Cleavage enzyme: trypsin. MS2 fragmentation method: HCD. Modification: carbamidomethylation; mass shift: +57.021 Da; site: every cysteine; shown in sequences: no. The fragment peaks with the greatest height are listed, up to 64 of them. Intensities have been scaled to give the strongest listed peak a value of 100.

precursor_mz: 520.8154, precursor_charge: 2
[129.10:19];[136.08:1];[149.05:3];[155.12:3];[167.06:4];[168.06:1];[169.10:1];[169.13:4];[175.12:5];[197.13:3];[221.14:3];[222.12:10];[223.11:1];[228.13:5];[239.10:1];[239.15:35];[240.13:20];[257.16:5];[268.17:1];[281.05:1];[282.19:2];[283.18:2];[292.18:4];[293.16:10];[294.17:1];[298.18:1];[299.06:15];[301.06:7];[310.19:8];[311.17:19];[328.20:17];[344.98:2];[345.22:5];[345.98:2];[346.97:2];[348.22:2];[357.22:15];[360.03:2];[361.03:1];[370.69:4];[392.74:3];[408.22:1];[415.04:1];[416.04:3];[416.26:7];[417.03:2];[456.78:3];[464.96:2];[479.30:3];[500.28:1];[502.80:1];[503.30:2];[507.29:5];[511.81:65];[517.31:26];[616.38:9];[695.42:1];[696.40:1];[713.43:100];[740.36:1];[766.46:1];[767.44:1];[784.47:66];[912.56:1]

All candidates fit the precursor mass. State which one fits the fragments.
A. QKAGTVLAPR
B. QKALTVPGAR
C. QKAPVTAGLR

C (QKAPVTAGLR). The b and y ion matches total 9 for A, 9 for B and 14 for C.

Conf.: 99%
Peak assignments: internal AP (169.10), internal PV-CO (169.13), y1 (175.12), internal PV (197.13), b2-H2O (239.15), b2-NH3 (240.13), b2 (257.16), internal APV (268.17), internal PVT (298.18), b3-H2O (310.19), b3-NH3 (311.17), b3 (328.20), y3 (345.22), y7-H2O²⁺ (348.22), y7²⁺ (357.22), y8²⁺ (392.74), b4-NH3 (408.22), y4 (416.26), y9²⁺ (456.78), y5-NH3 (500.28), b5-NH3 (507.29), p-H2O²⁺ (511.81), y5 (517.31), y6 (616.38), y7-H2O (695.42), b7 (696.40), y7 (713.43), y8-H2O (766.46), y8-NH3 (767.44), y8 (784.47), y9 (912.56)